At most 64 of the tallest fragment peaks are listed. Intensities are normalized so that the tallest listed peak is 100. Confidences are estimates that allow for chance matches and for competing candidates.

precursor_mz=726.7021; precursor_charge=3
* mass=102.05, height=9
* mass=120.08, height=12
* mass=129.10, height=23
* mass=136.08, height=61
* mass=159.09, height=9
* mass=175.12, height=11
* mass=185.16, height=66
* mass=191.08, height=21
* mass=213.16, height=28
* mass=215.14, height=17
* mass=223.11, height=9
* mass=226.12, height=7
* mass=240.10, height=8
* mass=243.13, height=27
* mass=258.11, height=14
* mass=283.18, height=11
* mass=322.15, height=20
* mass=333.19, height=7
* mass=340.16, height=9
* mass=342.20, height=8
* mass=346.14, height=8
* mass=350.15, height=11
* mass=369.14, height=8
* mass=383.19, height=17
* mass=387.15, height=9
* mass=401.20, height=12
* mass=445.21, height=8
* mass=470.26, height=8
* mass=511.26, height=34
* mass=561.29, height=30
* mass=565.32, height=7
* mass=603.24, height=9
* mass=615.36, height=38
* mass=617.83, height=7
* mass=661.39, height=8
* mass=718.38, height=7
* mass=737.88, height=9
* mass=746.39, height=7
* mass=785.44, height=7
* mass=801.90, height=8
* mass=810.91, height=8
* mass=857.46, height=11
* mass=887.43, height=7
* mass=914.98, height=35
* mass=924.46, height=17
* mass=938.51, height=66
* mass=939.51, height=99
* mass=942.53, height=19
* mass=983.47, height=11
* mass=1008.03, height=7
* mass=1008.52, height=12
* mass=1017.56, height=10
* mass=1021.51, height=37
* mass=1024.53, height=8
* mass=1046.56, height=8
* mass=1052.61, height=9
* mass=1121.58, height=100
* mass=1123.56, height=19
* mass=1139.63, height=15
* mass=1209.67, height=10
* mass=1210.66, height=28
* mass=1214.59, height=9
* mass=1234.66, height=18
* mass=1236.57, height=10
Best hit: LVECIEQELPAMEQYVKR
Estimated confidence: 0.99
Could also be: -
Modified residues: none
Chemical formula: C95H156N24O30S2
Monoisotopic mass: 2177.0861 Da
Precursor mass error: -0.7 ppm
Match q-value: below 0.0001
Protein: Aminoglycoside phosphotransferase (Amuc_0729, B2UQ31)
Species: Akkermansia muciniphila
Residues whose order the peaks leave open: L1-V2, Q7-E8, A11-Q14, Y15-K17
Assigned peaks: imm E = 102.05 | imm Y = 136.08 | y1 = 175.12 | a2 = 185.16 | b2 = 213.16 | y4++ = 283.18 | b3 = 342.20 | int ECI = 346.14 | int EQE-H2O = 369.14 | int EQE = 387.15 | b4 = 445.21 | y9++ = 561.29 | y10++ = 617.83 | y12-NH3++ = 737.88 | y12++ = 746.39 | y13-H2O++ = 801.90 | y13++ = 810.91 | y16++ = 983.47 | y8 = 1024.53 | y9 = 1121.58 | y10 = 1234.66

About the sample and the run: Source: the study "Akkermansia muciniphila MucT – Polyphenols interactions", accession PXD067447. The sample was obtained from Akkermansia muciniphila ATCC BAA-835. Conditions of this sample: strain: MucT (ATCC BAA-835); material: cells; medium: basal medium; treatment: vehicle control; time: 12 h. The protease here was trypsin. Setup: Orbitrap Exploris 480, HCD.